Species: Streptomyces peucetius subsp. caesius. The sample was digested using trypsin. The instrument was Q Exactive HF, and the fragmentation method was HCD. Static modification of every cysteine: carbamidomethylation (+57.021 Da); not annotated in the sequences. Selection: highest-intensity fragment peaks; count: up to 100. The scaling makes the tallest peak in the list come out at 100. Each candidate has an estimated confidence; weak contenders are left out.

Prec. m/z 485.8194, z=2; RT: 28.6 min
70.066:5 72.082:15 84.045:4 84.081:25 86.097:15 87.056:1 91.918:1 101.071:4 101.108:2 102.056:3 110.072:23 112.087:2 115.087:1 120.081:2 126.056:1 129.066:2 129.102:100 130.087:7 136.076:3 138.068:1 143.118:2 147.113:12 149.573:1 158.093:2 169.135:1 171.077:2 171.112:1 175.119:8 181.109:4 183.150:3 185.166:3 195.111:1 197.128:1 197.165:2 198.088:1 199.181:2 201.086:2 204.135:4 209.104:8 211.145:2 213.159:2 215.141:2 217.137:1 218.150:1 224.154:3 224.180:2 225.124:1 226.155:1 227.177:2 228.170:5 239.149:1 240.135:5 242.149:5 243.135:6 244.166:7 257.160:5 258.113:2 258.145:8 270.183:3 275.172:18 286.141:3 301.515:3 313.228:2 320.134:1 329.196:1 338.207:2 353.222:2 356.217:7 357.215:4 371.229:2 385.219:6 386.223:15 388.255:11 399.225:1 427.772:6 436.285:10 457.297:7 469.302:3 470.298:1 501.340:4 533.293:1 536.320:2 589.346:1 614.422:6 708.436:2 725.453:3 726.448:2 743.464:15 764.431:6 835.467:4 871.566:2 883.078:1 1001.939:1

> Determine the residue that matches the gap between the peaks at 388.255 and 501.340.
The gap comes to 113.085. The residue that fits is leucine or isoleucine (L/I), residue mass 113.084.

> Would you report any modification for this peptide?
No modifications to list.

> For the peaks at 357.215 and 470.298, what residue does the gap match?
A difference of 113.083 is observed; it matches leucine or isoleucine (L/I), residue mass 113.084.

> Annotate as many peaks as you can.
129.10 is y1-H2O, 84.08 is Imm-K-NH3, 275.17 is y2, 72.08 is Imm-V, 86.10 is Imm-L/I, 743.46 is y6, 147.11 is y1, 388.26 is y3, 436.29 is y7 2+, 258.15 is y2-NH3, 356.22 is ELI internal, 130.09 is y1-NH3, 614.42 is y5, 427.77 is y7-NH3 2+, 228.17 is b2, 257.16 is y2-H2O, 84.05 is Imm-E-H2O, 357.22 is b3, 501.34 is y4, 101.07 is Imm-Q, 102.06 is Imm-E, 725.45 is y6-H2O, 469.30 is ELIL internal, 371.23 is y3-NH3, 211.15 is b2-NH3, 338.21 is ELI-H2O internal, 871.57 is y7, 726.45 is y6-NH3, 101.11 is Imm-K, 470.30 is b4

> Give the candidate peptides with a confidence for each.
VKELILQK (confidence 99%)

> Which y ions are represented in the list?
y1, y2, y3, y4, y5, y6 and y7.